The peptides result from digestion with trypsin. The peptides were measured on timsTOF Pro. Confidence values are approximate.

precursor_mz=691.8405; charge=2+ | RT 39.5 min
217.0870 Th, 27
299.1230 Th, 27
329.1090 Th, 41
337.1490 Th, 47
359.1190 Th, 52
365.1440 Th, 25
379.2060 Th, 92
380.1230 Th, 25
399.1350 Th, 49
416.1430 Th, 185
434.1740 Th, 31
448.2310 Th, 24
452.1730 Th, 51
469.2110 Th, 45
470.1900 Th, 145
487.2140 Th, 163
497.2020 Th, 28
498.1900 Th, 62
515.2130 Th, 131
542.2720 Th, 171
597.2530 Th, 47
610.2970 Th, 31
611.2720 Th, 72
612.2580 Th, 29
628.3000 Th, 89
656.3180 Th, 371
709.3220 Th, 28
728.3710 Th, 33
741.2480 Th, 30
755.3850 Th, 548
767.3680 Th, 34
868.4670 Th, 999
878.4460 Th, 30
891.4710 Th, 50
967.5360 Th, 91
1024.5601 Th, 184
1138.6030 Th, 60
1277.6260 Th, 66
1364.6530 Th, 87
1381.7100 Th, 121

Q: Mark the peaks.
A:
y3	379.21
y4	542.27
y5	656.32
y6	755.39
y7	868.47
y8	967.54
y9	1024.56
y10	1138.60
b3	359.12
b4	416.14
b5	515.21
b6	628.30
b5-H2O	497.20
b5-NH3	498.19
b6-NH3	611.27
a5	487.21

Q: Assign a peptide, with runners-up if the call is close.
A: DENGVIVNYFGR - secure

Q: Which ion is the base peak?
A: Peak m/z 868.4670 -> y7: the last 7 residues (IVNYFGR), charge 1+.

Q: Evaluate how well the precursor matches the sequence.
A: Using the theoretical m/z of 691.8386, one obtains an error of +2.8 ppm.

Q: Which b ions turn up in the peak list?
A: b3, b4, b5 and b6.

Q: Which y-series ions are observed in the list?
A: y3, y4, y5, y6, y7, y8, y9 and y10.